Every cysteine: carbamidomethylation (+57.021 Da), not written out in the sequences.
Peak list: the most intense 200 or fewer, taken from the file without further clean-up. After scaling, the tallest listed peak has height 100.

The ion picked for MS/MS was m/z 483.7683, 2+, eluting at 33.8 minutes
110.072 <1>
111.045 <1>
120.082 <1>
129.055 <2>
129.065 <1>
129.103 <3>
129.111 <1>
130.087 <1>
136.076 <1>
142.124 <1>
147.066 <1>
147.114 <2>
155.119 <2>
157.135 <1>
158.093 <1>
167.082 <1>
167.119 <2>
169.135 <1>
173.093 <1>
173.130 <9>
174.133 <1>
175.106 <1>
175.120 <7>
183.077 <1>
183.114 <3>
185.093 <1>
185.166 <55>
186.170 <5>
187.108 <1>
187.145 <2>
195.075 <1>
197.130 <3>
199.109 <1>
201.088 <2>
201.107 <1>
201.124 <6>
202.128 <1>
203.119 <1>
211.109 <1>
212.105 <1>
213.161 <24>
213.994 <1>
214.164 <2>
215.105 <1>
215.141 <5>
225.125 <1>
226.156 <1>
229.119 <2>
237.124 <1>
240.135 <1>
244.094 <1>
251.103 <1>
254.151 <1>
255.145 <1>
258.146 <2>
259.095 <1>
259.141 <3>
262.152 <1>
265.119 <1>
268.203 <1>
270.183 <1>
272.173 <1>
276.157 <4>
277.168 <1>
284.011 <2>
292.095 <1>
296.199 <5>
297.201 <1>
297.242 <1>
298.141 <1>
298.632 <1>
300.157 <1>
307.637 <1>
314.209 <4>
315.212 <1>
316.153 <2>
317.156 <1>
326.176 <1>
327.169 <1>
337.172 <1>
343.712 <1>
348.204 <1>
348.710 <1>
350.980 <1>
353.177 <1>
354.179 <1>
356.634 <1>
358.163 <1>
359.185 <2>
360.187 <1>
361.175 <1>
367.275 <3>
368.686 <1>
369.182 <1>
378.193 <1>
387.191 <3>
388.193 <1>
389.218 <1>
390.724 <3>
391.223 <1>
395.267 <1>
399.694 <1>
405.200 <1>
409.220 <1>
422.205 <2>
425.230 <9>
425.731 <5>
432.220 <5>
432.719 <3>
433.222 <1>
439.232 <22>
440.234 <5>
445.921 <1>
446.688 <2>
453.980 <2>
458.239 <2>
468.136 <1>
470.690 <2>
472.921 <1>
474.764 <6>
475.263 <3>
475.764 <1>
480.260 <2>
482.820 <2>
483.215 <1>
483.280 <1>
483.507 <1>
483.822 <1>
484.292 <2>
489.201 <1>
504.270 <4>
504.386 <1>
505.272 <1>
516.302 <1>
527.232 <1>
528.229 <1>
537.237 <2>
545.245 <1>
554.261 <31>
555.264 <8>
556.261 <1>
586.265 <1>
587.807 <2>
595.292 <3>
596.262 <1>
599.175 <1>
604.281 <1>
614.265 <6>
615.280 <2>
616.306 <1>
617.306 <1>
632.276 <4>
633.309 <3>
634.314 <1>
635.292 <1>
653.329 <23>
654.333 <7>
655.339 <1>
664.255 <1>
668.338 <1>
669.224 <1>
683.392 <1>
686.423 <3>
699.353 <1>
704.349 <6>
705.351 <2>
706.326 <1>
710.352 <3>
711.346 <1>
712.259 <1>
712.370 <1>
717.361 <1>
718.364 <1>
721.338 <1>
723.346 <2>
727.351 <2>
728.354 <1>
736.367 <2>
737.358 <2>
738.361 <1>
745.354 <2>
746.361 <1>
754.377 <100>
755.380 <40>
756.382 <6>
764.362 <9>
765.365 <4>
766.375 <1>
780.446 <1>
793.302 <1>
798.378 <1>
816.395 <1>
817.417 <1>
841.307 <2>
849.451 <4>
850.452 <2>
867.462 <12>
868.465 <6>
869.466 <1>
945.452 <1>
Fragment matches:
  175.120 y1
  439.232 y3
  554.261 y4
  653.329 y5
  327.169 y5^2+
  754.377 y6
  867.462 y7
  213.161 b2
  314.209 b3
  158.093 y1-NH3
  259.141 y2-NH3
  422.205 y3-NH3
  537.237 y4-NH3
  736.367 y6-H2O
  737.358 y6-NH3
  368.686 y6-H2O^2+
  369.182 y6-NH3^2+
  849.451 y7-H2O
  425.230 y7-H2O^2+
  296.199 b3-H2O
  395.267 b4-H2O
  185.166 a2
  474.764 p-H2O^2+
  173.130 TV-CO internal
  183.114 TV-H2O internal
  187.108 VD-CO internal
  187.145 LT-CO internal
  197.130 LT-H2O internal
  201.124 TV internal
  215.105 VD internal
  215.141 LT internal
  237.124 YT-CO internal
  265.119 YT internal
  298.141 TVD-H2O internal
  316.153 TVD internal
  136.076 Y immonium
  174.133 TV-CO internal isotope
  186.170 a2 isotope
  202.128 TV internal isotope
  214.164 b2 isotope
  297.201 b3-H2O isotope
  315.212 b3 isotope
  317.156 TVD internal isotope
  425.731 y7-H2O^2+ isotope
  440.234 y3 isotope
  475.263 p-H2O^2+ isotope
  475.764 p-H2O^2+ 2nd isotope
  555.264 y4 isotope
  654.333 y5 isotope
  655.339 y5 2nd isotope
  738.361 y6-NH3 isotope
  755.380 y6 isotope
  756.382 y6 2nd isotope
  850.452 y7-H2O isotope
  868.465 y7 isotope
  869.466 y7 2nd isotope
Potential peptides:
#1 VLTVDYTR, 0.99
PTMs: none
Formula: C43H71N11O14
Calculated monoisotopic mass: 965.5182 Da
Intensity explained: 72%
From protein: Protein flightless-1 homolog (FLII, Q13045)
Protein positions: 841-848
Order not fixed by the main ion series: Y6-T7

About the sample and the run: Source species: Homo sapiens. Acquired with HCD fragmentation.